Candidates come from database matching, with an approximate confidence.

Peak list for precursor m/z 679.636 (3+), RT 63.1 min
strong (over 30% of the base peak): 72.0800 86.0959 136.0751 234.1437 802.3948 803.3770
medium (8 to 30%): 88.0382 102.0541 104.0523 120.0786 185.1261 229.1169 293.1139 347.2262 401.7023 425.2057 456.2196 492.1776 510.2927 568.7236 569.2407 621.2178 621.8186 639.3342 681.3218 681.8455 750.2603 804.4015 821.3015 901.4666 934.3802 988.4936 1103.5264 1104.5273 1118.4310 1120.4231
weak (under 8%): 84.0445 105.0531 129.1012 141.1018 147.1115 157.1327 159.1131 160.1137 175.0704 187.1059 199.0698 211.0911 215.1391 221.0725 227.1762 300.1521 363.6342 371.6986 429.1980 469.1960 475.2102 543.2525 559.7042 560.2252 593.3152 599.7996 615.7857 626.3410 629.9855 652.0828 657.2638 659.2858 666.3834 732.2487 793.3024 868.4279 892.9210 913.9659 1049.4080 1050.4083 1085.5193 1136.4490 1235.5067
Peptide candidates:
- SGMSEEEAIDSVYEYLSK	99%
Modified residues: none; Theoretical neutral mass: 2035.8932 Da; Share of listed intensity explained: 67%; Bonds covered: 13 of 17; Protein match: Cytochrome c domain-containing protein (MEALZ_2642, G4SY16); Location: 94-111; Observed mass: 2035.886 Da
Peaks accounted for:
| m/z | ion |
|---|---|
| 147.1115 | y1 |
| 234.1437 | y2 |
| 347.2262 | y3 |
| 510.2927 | y4 |
| 639.3342 | y5 |
| 802.3948 | y6 |
| 401.7023 | y6++ |
| 901.4666 | y7 |
| 988.4936 | y8 |
| 1103.5264 | y9 |
| 492.1776 | b5 |
| 621.2178 | b6 |
| 750.2603 | b7 |
| 821.3015 | b8 |
| 934.3802 | b9 |
| 1049.4080 | b10 |
| 1136.4490 | b11 |
| 1235.5067 | b12 |
| 129.1012 | y1-H2O |
| 1085.5193 | y9-H2O |
| 599.7996 | y10-H2O++ |
| 732.2487 | b7-H2O |
| 1118.4310 | b11-H2O |
| 793.3024 | a8 |
| 159.1131 | int. SV-CO |
| 187.1059 | int. SV |
| 229.1169 | int. ID |
| 293.1139 | int. YE |
| 429.1980 | int. EAID |
| 72.0800 | imm V |
| 84.0445 | imm E-H2O |
| 86.0959 | imm L/I |
| 88.0382 | imm D |
| 102.0541 | imm E |
| 104.0523 | imm M |
| 136.0751 | imm Y |
| 1050.4083 | b10 iso1 |
| 1104.5273 | y9 iso1 |

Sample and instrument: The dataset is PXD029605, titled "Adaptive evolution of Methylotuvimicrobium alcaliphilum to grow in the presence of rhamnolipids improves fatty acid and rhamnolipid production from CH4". This one is from Methylotuvimicrobium alcaliphilum 20Z. Sample details: material: cells; medium: Pi medium with methane. Enzyme: trypsin. The instrument used was 6550 iFunnel Q-TOF LC/MS.